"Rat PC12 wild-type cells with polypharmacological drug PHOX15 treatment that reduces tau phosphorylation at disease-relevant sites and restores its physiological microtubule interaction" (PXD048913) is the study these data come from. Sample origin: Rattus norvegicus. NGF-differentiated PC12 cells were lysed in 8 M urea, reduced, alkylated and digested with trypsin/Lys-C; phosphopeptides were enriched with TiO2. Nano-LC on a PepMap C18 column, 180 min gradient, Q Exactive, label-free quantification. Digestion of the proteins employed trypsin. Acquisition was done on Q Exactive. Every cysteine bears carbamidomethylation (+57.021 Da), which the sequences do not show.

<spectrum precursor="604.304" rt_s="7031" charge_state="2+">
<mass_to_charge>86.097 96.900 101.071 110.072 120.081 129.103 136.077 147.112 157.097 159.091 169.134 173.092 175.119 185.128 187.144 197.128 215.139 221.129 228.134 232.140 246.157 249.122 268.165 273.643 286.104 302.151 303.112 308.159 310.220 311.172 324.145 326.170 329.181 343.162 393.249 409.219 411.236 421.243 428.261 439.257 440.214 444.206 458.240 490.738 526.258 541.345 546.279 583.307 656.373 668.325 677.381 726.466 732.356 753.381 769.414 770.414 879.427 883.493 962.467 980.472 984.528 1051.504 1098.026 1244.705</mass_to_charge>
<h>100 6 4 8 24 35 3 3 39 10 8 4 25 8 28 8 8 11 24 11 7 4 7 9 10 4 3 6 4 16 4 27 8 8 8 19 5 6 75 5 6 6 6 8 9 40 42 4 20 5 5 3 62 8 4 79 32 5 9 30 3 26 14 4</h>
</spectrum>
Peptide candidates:
  [Carbamyl]-LATFWHYAR 85%
  anything else 15%
Chemical formula: C58H78N16O13 | Bonds covered: 8 of 8 | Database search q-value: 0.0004 | From protein: ATP synthase F(0) complex subunit g, mitochondrial (Atp5mg, Q6PDU7) | Position in protein: 27-35 | Species: Rattus norvegicus | Measured neutral mass: 1206.593 Da | Residues the ladder does not order: none
Peak assignments: 86.097: Imm-L/I | 110.072: Imm-H | 120.081: Imm-F | 129.103: a1 | 136.077: Imm-Y | 157.097: b1 | 159.091: Imm-W | 173.092: internal AT | 175.119: y1 | 221.129: internal TF-CO | 228.134: b2 | 246.157: y2 | 249.122: internal TF | 273.643: y4 2+ | 311.172: b3-H2O | 324.145: internal WH | 329.181: b3 | 409.219: y3 | 440.214: y6 2+ | 458.240: b4-H2O | 490.738: y7 2+ | 526.258: y8 2+ | 546.279: y4 | 732.356: y5 | 879.427: y6 | 980.472: y7 | 1051.504: y8